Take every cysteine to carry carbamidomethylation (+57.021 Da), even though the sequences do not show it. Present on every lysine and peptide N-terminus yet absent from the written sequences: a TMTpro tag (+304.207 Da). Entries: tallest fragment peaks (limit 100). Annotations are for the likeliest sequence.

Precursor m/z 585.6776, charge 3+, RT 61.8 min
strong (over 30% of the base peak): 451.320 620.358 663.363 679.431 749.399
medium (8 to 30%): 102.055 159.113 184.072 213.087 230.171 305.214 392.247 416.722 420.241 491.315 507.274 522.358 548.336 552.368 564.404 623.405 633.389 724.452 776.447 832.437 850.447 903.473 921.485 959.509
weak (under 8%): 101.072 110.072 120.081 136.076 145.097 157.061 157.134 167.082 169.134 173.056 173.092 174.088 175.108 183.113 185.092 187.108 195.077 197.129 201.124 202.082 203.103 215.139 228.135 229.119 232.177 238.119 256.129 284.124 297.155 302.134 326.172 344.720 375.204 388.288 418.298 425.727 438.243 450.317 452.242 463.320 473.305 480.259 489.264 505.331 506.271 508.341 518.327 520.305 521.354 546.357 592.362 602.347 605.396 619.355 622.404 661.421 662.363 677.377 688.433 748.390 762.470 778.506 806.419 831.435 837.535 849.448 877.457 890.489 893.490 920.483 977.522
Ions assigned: y1 = 451.320; y2 = 564.404; y3 = 679.431; y4 = 778.506; b1 = 392.247; b2 = 491.315; b3 = 548.336; b4 = 663.363; b5 = 776.447; b6 = 890.489; b7 = 977.522; y3-H2O = 661.421; b2-H2O = 473.305; b7-H2O = 959.509; a2 = 463.320; SVD-H2O internal = 284.124; SVD internal = 302.134; intact tag = 305.214
Possible peptides:
1) SVGDLNSVDLK (confidence 99%)
Molecular formula: C64[13C]14H133N15[15N]4O25
Explained intensity: 38%
Bond coverage: 10 of 10
Observed mass: 1754.011 Da
Residues whose order the peaks leave open: none

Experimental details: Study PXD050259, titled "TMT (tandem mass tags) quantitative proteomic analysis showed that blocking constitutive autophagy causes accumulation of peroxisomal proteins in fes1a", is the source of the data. Origin (species): Arabidopsis thaliana. Experimental condition: material: seedlings; medium: MS solid medium. enzyme=trypsin. Acquisition details: instrument Q Exactive HF, fragmentation HCD.